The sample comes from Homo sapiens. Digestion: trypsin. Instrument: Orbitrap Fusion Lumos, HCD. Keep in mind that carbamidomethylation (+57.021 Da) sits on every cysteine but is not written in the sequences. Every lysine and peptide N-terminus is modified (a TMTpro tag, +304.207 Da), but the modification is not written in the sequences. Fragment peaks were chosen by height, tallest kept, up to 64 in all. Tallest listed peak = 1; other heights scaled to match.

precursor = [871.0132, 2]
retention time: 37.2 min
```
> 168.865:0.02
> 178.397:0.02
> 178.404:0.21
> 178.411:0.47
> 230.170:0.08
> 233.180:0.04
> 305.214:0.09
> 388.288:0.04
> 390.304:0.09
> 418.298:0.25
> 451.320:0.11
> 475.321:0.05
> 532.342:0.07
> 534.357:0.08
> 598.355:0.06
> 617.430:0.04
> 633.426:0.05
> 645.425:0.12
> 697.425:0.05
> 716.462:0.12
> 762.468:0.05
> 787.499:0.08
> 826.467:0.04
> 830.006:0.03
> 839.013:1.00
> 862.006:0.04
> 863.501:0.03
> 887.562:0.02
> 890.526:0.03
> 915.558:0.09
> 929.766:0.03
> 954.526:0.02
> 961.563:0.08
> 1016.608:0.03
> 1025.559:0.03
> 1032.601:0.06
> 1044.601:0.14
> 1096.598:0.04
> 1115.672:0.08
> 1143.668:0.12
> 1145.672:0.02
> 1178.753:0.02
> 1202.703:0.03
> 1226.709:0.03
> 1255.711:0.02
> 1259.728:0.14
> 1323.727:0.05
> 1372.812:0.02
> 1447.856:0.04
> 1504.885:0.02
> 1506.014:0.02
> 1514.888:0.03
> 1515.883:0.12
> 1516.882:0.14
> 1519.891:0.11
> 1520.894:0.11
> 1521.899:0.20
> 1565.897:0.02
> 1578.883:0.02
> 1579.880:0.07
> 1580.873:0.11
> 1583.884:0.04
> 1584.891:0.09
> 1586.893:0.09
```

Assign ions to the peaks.
451.320 → y1
598.355 → y2
697.425 → y3
826.467 → y4
954.526 → y5
1025.559 → y6
1096.598 → y7
1323.727 → y10
418.298 → b1
475.321 → b2
532.342 → b3
645.425 → b4
716.462 → b5
787.499 → b6
915.558 → b7
1044.601 → b8
1143.668 → b9
534.357 → y2-CH4SO
633.426 → y3-CH4SO
762.468 → y4-CH4SO
890.526 → y5-CH4SO
961.563 → y6-CH4SO
1032.601 → y7-CH4SO
1202.703 → y9-CH4SO
1259.728 → y10-CH4SO
1226.709 → b10-CH4SO
390.304 → a1
617.430 → a4
887.562 → a7
1016.608 → a8
1115.672 → a9
839.013 → prec-CH4SO(2+)
862.006 → prec-H2O(2+)
305.214 → cleaved tag

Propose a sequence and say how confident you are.
#1 IGGLAAQEVM(ox)K, 99%